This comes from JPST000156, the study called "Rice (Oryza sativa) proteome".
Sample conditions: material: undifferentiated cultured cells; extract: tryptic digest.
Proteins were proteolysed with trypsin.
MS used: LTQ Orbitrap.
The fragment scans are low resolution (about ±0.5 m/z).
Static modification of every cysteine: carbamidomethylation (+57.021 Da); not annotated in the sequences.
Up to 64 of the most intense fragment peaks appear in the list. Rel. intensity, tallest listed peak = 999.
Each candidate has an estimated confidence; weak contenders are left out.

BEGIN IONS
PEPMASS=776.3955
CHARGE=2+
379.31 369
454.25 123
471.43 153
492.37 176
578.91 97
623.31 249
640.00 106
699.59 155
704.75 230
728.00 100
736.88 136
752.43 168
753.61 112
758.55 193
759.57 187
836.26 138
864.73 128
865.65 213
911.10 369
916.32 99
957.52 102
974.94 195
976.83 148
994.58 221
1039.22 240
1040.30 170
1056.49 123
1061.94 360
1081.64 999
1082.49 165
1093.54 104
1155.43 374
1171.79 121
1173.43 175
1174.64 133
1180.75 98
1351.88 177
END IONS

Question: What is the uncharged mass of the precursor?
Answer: First m/z − 1.00728, then × 2: 1550.776 Da.

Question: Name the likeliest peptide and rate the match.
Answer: TVGNVSELEMLFGR (secure)

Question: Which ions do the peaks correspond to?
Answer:
379.31	y3
454.25	b5-NH3
471.43	b5
492.37	y4
623.31	y5
752.43	y6
865.65	y7
994.58	y8
1081.64	y9
1082.49	y9 M+1
1173.43	b11
1180.75	y10
1351.88	y12

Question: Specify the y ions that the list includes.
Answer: y3, y4, y5, y6, y7, y8, y9, y10 and y12.

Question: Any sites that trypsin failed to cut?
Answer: Zero missed sites.

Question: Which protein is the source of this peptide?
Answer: DNA polymerase delta catalytic subunit (POLD1, Q9LRE6), residues 1044 to 1057; number of other genes with the same peptide: 1.

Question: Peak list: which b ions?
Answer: b5 and b11.